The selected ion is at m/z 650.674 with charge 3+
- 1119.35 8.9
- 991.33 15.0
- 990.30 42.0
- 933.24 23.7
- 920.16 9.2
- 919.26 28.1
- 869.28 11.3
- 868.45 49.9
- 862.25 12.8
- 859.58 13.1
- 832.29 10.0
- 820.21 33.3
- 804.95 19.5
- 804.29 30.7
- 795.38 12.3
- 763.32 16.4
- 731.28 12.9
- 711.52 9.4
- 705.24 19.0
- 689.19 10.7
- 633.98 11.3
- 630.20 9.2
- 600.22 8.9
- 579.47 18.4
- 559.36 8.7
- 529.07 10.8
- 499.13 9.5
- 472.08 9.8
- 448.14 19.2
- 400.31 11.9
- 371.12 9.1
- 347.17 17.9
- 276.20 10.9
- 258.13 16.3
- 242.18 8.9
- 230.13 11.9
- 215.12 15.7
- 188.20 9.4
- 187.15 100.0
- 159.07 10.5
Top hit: TLKGETTTKAVDAE[Carbamidomethyl]TAEK
Confidence in the match: 80%
Other contenders: TLKGETTTK[Carbamidomethyl]AVDAETAEK (confidence 5%); something unlisted (confidence 15%)
Protein: Immunoglobulin G-binding protein G (spg, P06654)
Taxon: Streptococcus sp.
Observed mass: 1949.000 Da
Peak identities, taking the likeliest candidate: 187.15 [a2] | 215.12 [b2] | 258.13 [y2-18] | 276.20 [y2] | 347.17 [y3] | 400.31 [b4] | 448.14 [y4] | 529.07 [b5] | 579.47 [y16^3] | 630.20 [b6] | 633.98 [y5] | 705.24 [y6] | 711.52 [y13^2] | 731.28 [b7] | 795.38 [y15-18^2] | 804.29 [y15^2] | 820.21 [y7] | 832.29 [b8] | 859.58 [y16-18^2] | 868.45 [y16^2] | 919.26 [y8] | 920.16 [y8 M+1] | 990.30 [y9] | 991.33 [y9 M+1]

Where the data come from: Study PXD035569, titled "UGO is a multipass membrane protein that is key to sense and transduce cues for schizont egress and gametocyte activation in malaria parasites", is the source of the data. Biological source: Plasmodium berghei ANKA. Experimental condition: strain: ANKA; material: purified gametocytes; extract: co-immunoprecipitation, on-bead trypsin digest. Cleavage enzyme: trypsin. The measurements were made on Orbitrap Fusion Lumos. Fragment tolerance: 0.5 m/z.